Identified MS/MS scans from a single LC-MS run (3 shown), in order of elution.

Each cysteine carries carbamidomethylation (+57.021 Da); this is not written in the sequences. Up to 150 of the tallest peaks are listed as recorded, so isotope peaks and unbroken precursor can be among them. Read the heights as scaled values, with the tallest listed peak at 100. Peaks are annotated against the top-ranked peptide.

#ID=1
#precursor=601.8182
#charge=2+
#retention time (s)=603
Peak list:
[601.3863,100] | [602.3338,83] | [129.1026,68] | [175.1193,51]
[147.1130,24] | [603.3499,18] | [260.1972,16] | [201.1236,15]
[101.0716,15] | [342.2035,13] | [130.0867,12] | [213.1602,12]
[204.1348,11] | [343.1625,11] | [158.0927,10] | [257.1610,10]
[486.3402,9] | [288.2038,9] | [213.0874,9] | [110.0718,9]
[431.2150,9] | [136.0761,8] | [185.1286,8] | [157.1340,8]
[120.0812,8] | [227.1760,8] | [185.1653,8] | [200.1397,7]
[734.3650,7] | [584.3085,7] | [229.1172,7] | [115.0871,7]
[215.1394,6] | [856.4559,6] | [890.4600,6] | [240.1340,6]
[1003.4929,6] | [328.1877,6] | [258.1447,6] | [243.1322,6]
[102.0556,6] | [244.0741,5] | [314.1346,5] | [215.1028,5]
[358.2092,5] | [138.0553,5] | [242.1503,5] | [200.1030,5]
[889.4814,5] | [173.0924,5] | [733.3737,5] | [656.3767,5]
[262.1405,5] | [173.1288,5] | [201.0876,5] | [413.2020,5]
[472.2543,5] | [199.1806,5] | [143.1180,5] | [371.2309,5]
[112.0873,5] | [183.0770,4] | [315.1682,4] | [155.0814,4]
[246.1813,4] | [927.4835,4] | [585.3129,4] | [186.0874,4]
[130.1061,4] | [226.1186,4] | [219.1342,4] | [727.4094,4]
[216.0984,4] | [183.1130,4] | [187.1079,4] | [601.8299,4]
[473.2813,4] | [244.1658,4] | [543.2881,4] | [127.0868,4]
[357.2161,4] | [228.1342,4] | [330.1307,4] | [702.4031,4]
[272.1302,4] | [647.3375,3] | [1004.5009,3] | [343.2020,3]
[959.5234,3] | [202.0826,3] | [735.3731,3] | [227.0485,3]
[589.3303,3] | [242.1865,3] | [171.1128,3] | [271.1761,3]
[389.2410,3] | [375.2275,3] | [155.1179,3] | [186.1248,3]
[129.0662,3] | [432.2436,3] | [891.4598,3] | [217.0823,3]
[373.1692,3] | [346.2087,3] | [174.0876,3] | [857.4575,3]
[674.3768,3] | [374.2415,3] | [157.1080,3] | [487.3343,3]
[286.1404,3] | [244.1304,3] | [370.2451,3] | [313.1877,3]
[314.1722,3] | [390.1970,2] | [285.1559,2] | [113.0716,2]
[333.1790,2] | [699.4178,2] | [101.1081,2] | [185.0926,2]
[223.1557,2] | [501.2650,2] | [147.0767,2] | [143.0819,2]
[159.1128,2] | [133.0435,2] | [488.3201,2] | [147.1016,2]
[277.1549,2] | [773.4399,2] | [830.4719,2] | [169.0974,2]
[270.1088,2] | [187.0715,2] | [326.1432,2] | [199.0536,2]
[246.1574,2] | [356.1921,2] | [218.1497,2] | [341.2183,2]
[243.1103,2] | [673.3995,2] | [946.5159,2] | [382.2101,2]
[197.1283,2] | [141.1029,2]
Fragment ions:
101.1081: Imm-K
102.0556: Imm-E
129.1026: y1-H2O
130.0867: y1-NH3
130.1061: y1-H2O isotope
147.1130: y1
183.1130: b2-NH3
186.1248: y2-H2O
187.1079: y2-NH3
200.1397: b2
204.1348: y2
315.1682: b3
333.1790: y3
432.2436: y4
543.2881: y5-H2O
674.3768: y6
773.4399: y7
1003.4929: y9
1004.5009: y9 isotope
Candidates, best first:
- AKDDVIEVEGK | 90%
Elemental formula: C51H87N13O20
Precursor mass error: +2.3 ppm
Bond coverage: 8 of 10
Measured neutral mass: 1201.622 Da

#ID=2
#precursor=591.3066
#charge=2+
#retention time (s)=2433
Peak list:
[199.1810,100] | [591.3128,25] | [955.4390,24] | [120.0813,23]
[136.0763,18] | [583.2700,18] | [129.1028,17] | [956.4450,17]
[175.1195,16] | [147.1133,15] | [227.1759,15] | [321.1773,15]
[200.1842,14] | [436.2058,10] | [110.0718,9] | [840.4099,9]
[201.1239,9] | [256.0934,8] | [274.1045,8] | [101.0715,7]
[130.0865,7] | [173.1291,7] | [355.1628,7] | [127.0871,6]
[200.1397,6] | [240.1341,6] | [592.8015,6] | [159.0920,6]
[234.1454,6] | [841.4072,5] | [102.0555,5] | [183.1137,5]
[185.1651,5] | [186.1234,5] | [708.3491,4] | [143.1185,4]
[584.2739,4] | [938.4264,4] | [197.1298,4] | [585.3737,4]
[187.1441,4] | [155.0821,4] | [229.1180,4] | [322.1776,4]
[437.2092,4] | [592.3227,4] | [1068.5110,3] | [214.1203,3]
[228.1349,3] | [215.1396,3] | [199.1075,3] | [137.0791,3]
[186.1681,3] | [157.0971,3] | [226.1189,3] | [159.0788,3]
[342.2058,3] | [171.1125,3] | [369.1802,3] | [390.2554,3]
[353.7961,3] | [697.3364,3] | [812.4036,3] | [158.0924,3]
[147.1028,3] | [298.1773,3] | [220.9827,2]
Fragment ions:
120.0813: Imm-F
129.1028: y1-H2O
130.0865: y1-NH3
147.1133: y1
159.0788: int(GT)
173.1291: int(TV-CO)
183.1137: int(TV-H2O)
199.1810: a2
200.1842: a2 isotope
201.1239: int(TV)
227.1759: b2
229.1180: int(ID)
234.1454: y2
256.0934: int(DGT-H2O)
274.1045: int(DGT)
321.1773: y3
322.1776: y3 isotope
342.2058: b3
436.2058: y4
437.2092: y4 isotope
583.2700: y5
584.2739: y5 isotope
591.3128: parent++
840.4099: y8
841.4072: y8 isotope
955.4390: y9
956.4450: y9 isotope
Candidates, best first:
- LIDGTVFDSSK | 99%
Elemental formula: C52H84N12O19
Precursor mass error: +0.9 ppm
Bond coverage: 7 of 10
Measured neutral mass: 1180.599 Da

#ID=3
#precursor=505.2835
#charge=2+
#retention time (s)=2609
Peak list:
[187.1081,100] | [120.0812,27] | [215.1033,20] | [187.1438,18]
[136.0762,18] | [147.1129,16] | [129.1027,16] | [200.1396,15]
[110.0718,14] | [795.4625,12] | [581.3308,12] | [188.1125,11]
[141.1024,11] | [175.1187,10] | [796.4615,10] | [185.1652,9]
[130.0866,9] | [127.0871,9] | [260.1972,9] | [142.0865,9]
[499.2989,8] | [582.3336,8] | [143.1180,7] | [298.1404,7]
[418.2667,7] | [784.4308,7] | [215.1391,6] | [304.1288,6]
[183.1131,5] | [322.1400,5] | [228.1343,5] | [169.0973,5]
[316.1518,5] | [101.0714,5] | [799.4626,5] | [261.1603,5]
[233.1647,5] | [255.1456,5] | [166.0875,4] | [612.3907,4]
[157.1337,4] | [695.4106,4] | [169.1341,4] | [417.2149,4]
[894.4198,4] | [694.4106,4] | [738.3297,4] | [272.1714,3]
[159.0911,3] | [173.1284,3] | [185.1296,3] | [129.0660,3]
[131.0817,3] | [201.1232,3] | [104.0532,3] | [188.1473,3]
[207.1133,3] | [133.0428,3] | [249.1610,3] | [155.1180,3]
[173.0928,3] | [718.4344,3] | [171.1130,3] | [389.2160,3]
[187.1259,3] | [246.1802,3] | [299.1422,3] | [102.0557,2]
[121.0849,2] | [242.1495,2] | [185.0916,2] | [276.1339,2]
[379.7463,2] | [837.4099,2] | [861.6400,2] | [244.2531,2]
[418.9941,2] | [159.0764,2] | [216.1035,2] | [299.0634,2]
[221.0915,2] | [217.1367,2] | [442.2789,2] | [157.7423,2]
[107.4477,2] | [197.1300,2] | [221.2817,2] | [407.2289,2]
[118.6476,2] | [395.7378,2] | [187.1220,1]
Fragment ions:
129.1027: y1-H2O
130.0866: y1-NH3
136.0762: Imm-Y
147.1129: y1
187.1081: a2
201.1232: y4-NH3++
215.1033: b2
216.1035: b2 isotope
260.1972: y2
298.1404: b3-H2O
299.1422: b3-H2O isotope
304.1288: int(YGT-H2O)
316.1518: b3
322.1400: int(YGT)
418.2667: y4
581.3308: y5
582.3336: y5 isotope
694.4106: y6
795.4625: y7
796.4615: y7 isotope
Candidates, best first:
- DVTLYGTIK | 99%
Elemental formula: C46H76N10O15
Precursor mass error: +3.3 ppm
Bond coverage: 6 of 8
Measured neutral mass: 1008.552 Da

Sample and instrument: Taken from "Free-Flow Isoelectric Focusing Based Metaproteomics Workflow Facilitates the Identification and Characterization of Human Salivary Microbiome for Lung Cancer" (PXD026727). A metaproteomics workflow combining differential centrifugation, filtration and free-flow isoelectric focusing (FFIEF) was developed to reduce host interference and enrich low-abundant bacteria in saliva. Pooled saliva microbiome samples from healthy subjects and lung cancer patients were fractionated into 8 FFIEF fractions and compared to characterise lung cancer-associated bacteria and functions. Proteolysis was carried out with trypsin. Instrument and fragmentation method: Q Exactive Plus, HCD.